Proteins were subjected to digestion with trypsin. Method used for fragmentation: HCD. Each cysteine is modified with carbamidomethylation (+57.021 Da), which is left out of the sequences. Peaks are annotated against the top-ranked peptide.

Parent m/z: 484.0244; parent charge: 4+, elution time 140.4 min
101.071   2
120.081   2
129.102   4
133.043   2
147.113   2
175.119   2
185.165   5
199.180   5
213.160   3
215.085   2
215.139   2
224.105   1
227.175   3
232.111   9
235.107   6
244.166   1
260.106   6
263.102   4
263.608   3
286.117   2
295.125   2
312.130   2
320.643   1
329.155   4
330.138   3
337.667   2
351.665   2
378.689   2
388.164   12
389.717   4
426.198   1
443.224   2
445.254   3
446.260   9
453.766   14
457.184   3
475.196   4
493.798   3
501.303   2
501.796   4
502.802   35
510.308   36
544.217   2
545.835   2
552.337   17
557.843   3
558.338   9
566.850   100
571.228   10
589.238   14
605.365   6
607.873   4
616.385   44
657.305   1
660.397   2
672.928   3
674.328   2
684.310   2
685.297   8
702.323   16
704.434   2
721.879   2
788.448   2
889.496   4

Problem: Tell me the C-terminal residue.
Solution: Lysine, K.

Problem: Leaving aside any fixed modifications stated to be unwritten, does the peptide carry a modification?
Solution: None.

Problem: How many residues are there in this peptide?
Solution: 16 residues long.

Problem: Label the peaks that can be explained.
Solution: 147.11 = y1; 453.77 = y7^2; 510.31 = y8^2; 566.85 = y9^2; 616.39 = y10^2; 672.93 = y11^2; 260.11 = b2; 388.16 = b3; 475.20 = b4; 589.24 = b5; 702.32 = b6; 129.10 = y1-H2O; 660.40 = y5-NH3; 788.45 = y6-NH3; 889.50 = y7-NH3; 445.25 = y7-NH3^2; 501.30 = y8-H2O^2; 501.80 = y8-NH3^2; 557.84 = y9-H2O^2; 558.34 = y9-NH3^2; 607.87 = y10-NH3^2; 457.18 = b4-H2O; 571.23 = b5-H2O; 684.31 = b6-H2O; 685.30 = b6-NH3; 133.04 = a1; 232.11 = a2; 674.33 = a6; 185.17 = int. IV-CO; 199.18 = int. LL-CO; 213.16 = int. IV; 215.14 = int. LT; 227.18 = int. LL; 312.13 = int. QSN-H2O; 330.14 = int. QSN; 443.22 = int. QSNI; 101.07 = imm. Q; 120.08 = imm. F

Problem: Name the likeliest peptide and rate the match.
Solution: CVQSNIVLLTQAFRRK (confidence 0.99)

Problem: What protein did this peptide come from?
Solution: Glutaminase kidney isoform, mitochondrial (GLS, O94925), residues 203 to 218.